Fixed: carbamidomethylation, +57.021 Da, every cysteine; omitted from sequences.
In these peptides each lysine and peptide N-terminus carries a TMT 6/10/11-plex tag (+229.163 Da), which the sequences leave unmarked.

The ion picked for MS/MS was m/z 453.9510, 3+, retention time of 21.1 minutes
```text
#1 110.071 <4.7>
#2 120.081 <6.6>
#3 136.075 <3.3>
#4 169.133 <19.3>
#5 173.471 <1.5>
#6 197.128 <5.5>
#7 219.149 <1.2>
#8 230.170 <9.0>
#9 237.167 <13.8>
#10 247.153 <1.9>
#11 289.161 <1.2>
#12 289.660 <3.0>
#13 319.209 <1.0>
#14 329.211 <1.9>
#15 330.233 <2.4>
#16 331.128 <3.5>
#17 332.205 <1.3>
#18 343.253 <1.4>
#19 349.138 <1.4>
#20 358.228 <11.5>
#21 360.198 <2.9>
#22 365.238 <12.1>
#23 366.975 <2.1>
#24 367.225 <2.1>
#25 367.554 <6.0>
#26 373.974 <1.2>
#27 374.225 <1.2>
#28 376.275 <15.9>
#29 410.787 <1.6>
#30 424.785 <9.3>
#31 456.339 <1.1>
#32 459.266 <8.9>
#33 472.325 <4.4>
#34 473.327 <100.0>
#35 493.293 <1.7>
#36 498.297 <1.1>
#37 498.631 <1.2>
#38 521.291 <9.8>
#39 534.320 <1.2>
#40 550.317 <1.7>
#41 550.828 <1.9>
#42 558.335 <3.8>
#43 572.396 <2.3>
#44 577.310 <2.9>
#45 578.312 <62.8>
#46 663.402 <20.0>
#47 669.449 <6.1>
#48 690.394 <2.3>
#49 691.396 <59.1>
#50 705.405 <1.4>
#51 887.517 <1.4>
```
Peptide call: QYGIPVPK (prob. 99%)
Mods: only the fixed ones
Elemental formula: C59[13C]8H108N12[15N]2O15
Error: -1.2 ppm
Share of listed intensity explained: 78%
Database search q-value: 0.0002
From protein: Succinate--CoA ligase [ADP-forming] subunit beta, mitochondrial (CTHT_0005390, G0RY46)
Taxon: Chaetomium thermophilum
Measured neutral mass: 1358.831 Da
Stretches of unproven order: none
Annotated peaks: 136.075 is immonium Y; 169.133 is internal PV-28; 197.128 is internal PV; 230.170 is cleaved tag; 237.167 is y2^2; 330.233 is a1; 358.228 is b1; 376.275 is y1; 473.327 is y2; 493.293 is a2; 521.291 is b2; 550.317 is a3; 572.396 is y3; 578.312 is b3; 663.402 is a4; 669.449 is y4; 691.396 is b4; 887.517 is b6

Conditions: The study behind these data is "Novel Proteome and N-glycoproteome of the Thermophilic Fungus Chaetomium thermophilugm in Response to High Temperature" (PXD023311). The sample originates from Thermochaetoides thermophila. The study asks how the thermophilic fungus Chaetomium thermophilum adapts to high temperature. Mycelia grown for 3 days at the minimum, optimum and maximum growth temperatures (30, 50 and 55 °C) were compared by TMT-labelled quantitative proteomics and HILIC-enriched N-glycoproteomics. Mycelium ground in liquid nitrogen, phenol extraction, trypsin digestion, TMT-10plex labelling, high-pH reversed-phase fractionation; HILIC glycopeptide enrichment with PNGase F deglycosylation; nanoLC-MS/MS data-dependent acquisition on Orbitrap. Experimental condition: strain: CGMCC 3.17990; material: mycelium; medium: CCM medium; time: 3 days growth; temperature: 30, 50 and 55 °C mixed in one TMT set; fraction: 3. Digestion of the proteins employed trypsin. Peptides were fragmented with HCD and the spectra were recorded on Q Exactive Plus.